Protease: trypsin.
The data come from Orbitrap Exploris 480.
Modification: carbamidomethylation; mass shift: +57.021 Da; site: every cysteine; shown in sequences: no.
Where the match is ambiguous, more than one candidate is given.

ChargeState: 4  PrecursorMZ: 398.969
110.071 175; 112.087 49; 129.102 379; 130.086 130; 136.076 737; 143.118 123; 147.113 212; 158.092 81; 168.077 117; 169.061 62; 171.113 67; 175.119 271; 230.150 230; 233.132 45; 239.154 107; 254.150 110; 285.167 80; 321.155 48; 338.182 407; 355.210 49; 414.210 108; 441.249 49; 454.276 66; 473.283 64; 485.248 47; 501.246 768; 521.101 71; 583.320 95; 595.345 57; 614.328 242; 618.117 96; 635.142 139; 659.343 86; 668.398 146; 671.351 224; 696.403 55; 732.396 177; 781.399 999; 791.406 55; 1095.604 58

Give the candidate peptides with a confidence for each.
RQEANQGLIEVAHK
Estimated confidence: confident, 99%

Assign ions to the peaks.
{"immonium H": 110.071, "immonium R-NH3": 112.087, "y_1-H2O": 129.102, "y_1-NH3": 130.086, "y_1": 147.113, "b_2": 285.167, "y_3-NH3": 338.182, "y_3": 355.210, "b_3": 414.210, "y_4": 454.276, "b_4": 485.248, "y_5": 583.320, "y_6": 696.403}